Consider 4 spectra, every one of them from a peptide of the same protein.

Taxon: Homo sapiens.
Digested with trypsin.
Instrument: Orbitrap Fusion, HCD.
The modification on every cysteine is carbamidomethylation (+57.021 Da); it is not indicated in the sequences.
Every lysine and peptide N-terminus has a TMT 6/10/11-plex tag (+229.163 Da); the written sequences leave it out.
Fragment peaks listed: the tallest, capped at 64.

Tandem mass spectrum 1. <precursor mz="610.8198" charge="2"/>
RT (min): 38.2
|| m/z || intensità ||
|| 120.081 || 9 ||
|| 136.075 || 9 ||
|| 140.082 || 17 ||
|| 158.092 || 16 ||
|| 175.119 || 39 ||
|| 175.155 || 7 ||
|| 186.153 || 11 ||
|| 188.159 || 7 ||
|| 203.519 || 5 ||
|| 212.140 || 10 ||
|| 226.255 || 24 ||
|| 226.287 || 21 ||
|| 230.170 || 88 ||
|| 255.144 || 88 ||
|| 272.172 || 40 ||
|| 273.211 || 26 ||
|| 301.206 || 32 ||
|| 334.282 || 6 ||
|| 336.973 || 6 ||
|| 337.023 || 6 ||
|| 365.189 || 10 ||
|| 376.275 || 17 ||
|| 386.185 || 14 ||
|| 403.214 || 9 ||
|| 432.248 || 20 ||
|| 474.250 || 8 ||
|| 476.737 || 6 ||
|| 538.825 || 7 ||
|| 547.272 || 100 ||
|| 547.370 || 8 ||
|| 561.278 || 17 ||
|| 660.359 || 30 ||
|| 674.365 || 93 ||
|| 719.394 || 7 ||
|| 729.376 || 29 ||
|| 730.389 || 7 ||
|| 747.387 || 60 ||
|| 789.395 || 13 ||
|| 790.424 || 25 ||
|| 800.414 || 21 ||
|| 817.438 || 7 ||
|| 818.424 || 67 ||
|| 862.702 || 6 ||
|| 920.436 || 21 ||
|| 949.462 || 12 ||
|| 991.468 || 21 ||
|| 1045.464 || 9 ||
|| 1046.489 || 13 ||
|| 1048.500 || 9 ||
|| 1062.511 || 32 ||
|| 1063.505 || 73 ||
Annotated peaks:
| m/z | ion |
|---|---|
| 158.092 | y1-NH3 |
| 175.119 | y1 |
| 230.170 | cleaved tag |
| 255.144 | y2-NH3 |
| 272.172 | y2 |
| 273.211 | a1 |
| 301.206 | b1 |
| 386.185 | y3-NH3 |
| 403.214 | y3 |
| 432.248 | b2 |
| 474.250 | y4 |
| 547.272 | b3 |
| 561.278 | y5 |
| 660.359 | b4 |
| 674.365 | y6 |
| 719.394 | a5 |
| 729.376 | b5-H2O |
| 747.387 | b5 |
| 789.395 | y7 |
| 800.414 | b6-H2O |
| 818.424 | b6 |
| 920.436 | y8 |
| 949.462 | b7 |
Sequences that fit:
1) AMDISAMPR (0.99)

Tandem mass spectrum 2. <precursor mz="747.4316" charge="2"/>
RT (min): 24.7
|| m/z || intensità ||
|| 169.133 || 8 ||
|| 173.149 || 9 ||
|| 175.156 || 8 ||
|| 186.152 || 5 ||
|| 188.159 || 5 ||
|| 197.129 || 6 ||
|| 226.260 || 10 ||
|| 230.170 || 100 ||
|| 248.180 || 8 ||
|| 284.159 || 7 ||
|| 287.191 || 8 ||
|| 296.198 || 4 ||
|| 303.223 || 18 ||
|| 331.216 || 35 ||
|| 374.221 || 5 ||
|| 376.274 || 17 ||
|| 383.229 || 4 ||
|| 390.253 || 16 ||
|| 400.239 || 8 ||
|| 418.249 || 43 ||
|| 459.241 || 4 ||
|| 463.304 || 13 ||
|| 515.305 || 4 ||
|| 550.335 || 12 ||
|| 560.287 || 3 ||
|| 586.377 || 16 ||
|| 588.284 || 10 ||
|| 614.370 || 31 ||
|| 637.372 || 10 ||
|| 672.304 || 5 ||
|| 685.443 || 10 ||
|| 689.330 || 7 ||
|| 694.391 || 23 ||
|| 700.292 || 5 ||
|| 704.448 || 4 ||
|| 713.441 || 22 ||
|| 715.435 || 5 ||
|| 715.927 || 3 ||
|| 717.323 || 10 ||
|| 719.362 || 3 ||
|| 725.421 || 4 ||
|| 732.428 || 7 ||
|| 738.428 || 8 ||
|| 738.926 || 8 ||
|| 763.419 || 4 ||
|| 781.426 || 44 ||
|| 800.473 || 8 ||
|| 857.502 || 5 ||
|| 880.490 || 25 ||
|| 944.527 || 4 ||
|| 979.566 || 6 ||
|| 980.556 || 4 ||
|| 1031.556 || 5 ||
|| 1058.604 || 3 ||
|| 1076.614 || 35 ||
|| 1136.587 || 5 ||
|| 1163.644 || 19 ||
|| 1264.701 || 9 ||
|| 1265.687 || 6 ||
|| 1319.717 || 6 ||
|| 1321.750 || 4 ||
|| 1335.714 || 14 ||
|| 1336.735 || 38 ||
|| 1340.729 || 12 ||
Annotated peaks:
| m/z | ion |
|---|---|
| 169.133 | internal PV-CO |
| 197.129 | internal PV |
| 230.170 | cleaved tag |
| 284.159 | internal SPV |
| 296.198 | internal PVV |
| 303.223 | a1 |
| 331.216 | b1 |
| 376.274 | y1 |
| 383.229 | internal SPVV |
| 390.253 | a2 |
| 400.239 | b2-H2O |
| 418.249 | b2 |
| 463.304 | y2 |
| 515.305 | b3 |
| 550.335 | y3 |
| 586.377 | a4 |
| 614.370 | b4 |
| 637.372 | y4 |
| 685.443 | a5 |
| 694.391 | y5 |
| 713.441 | b5 |
| 738.428 | precursor-H2O 2+ |
| 738.926 | precursor-NH3 2+ |
| 763.419 | y6-H2O |
| 781.426 | y6 |
| 800.473 | b6 |
| 857.502 | b7 |
| 880.490 | y7 |
| 944.527 | b8 |
| 979.566 | y8 |
| 1031.556 | b9 |
| 1058.604 | y9-H2O |
| 1076.614 | y9 |
| 1163.644 | y10 |
Sequences that fit:
1) TSPVVSGSSSK (0.99)

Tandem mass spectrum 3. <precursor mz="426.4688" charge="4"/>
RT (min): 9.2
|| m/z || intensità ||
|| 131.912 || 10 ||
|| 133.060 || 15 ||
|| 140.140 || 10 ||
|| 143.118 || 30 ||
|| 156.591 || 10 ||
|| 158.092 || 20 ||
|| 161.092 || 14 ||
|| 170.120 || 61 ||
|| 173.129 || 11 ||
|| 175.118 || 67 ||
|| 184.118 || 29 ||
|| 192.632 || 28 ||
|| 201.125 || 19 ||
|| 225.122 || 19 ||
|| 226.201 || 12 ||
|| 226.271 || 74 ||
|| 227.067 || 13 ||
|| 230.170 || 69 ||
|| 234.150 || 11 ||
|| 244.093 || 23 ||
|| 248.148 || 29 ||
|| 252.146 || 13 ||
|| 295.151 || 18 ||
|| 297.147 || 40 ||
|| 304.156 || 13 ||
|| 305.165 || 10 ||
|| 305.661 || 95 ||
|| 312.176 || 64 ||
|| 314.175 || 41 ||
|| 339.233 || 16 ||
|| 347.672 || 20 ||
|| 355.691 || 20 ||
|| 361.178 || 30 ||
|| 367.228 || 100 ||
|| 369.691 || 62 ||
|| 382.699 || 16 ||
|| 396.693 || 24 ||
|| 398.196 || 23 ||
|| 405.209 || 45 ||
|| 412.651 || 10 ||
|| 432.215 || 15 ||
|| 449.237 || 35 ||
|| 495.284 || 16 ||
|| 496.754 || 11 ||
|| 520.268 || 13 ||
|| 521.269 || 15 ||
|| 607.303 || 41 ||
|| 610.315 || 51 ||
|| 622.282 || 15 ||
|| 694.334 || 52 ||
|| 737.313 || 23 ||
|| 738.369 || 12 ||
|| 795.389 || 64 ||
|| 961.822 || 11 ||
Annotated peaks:
| m/z | ion |
|---|---|
| 156.591 | y2 2+ |
| 158.092 | y1-NH3 |
| 173.129 | internal VT-CO |
| 175.118 | y1 |
| 184.118 | b1 2+ |
| 201.125 | internal VT |
| 225.122 | y3 2+ |
| 230.170 | cleaved tag |
| 244.093 | internal QD |
| 248.148 | b2 2+ |
| 295.151 | y2-NH3 |
| 297.147 | b3-NH3 2+ |
| 304.156 | y5 2+ |
| 305.661 | b3 2+ |
| 312.176 | y2 |
| 339.233 | a1 |
| 347.672 | y6 2+ |
| 361.178 | b4-NH3 2+ |
| 367.228 | b1 |
| 369.691 | b4 2+ |
| 396.693 | b5-NH3 2+ |
| 398.196 | y7 2+ |
| 405.209 | b5 2+ |
| 432.215 | y3-NH3 |
| 449.237 | y3 |
| 495.284 | b2 |
| 496.754 | b7-NH3 2+ |
| 520.268 | y4 |
| 607.303 | y5 |
| 610.315 | b3 |
| 694.334 | y6 |
| 738.369 | b4 |
| 795.389 | y7 |
Sequences that fit:
1) HQDQAVTSSAHHR (0.99)

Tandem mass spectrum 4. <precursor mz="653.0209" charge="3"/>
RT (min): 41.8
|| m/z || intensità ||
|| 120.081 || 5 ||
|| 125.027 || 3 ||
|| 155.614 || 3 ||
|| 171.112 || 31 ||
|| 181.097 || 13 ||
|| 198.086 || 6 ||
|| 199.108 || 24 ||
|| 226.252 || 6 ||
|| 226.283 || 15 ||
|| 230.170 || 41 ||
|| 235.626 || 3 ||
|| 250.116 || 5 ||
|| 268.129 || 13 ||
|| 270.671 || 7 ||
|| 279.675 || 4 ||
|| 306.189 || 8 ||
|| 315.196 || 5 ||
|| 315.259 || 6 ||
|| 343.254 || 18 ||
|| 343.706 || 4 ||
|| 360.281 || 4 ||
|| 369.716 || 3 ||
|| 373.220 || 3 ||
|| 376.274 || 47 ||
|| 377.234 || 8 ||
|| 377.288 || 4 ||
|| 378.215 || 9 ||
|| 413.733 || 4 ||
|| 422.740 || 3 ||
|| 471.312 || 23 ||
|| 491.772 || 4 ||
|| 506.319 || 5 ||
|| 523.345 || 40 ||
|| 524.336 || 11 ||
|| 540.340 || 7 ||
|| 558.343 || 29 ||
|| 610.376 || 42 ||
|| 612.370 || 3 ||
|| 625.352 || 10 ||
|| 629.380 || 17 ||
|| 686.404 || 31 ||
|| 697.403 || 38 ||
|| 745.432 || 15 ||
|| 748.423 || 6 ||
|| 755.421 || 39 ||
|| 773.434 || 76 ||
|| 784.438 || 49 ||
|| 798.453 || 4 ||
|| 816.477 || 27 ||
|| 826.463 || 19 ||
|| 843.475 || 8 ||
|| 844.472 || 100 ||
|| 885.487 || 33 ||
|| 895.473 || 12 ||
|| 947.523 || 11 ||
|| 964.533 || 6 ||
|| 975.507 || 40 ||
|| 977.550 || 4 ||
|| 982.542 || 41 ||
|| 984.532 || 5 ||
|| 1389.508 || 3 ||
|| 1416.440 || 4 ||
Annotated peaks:
| m/z | ion |
|---|---|
| 120.081 | imm F |
| 171.112 | internal PT-CO |
| 181.097 | internal PT-H2O |
| 199.108 | internal PT |
| 230.170 | cleaved tag |
| 315.259 | a1 |
| 343.254 | b1 |
| 376.274 | y1 |
| 471.312 | b2 |
| 491.772 | y7 2+ |
| 506.319 | y2-NH3 |
| 523.345 | y2 |
| 540.340 | b3-H2O |
| 558.343 | b3 |
| 610.376 | y3 |
| 629.380 | b4 |
| 686.404 | b5 |
| 697.403 | y4 |
| 755.421 | b6-H2O |
| 773.434 | b6 |
| 784.438 | y5 |
| 816.477 | a7 |
| 826.463 | b7-H2O |
| 844.472 | b7 |
| 885.487 | y6 |
| 964.533 | y7-H2O |
| 975.507 | b8 |
| 982.542 | y7 |
Sequences that fit:
1) LQSAGSAMPTSSSFK (0.99)

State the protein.
Centrosomal protein of 170 kDa (CEP170, Q5SW79).